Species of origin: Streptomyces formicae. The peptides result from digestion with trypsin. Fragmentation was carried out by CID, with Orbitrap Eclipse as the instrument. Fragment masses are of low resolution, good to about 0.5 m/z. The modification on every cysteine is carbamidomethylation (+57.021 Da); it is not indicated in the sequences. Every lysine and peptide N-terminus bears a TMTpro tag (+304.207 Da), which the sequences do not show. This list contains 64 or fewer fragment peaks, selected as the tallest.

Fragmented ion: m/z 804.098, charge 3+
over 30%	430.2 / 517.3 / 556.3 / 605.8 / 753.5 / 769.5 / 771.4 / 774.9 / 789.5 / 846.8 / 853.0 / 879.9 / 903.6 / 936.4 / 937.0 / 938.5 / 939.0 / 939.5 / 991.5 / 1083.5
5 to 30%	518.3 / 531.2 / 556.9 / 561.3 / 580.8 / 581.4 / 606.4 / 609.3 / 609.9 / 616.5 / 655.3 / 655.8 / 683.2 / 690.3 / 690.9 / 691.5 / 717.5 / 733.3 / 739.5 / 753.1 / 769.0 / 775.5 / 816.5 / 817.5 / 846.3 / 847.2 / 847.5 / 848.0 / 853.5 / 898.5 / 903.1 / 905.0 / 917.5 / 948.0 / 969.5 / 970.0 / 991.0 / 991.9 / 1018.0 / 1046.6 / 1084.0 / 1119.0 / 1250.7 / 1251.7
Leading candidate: AGAELADEVGFTEVTVSALAR
Reliability: highly likely
Elemental formula: C99[13C]7H173N25[15N]2O36 | Theoretical neutral mass: 2409.2712 Da | Matched intensity: 20% | Bonds covered: 11 of 20 | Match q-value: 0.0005 | From protein: HTH tetR-type domain-containing protein (KY5_6886c, A0A291QKA4) | Organism: Streptomyces formicae | Residues whose order the peaks leave open: A1-A6, D7-V9, A18-L19, A20-R21
Assigned peaks: 430.2: y4, 517.3: y5, 518.3: y5 isotope, 609.3: b10++, 616.5: y6, 683.2: b11++, 717.5: y7, 733.3: b12++, 816.5: y8, 817.5: b6, 938.5: b16-H2O++, 991.5: b17++, 1046.6: y10, 1083.5: b19++, 1250.7: y12, 1251.7: y12 isotope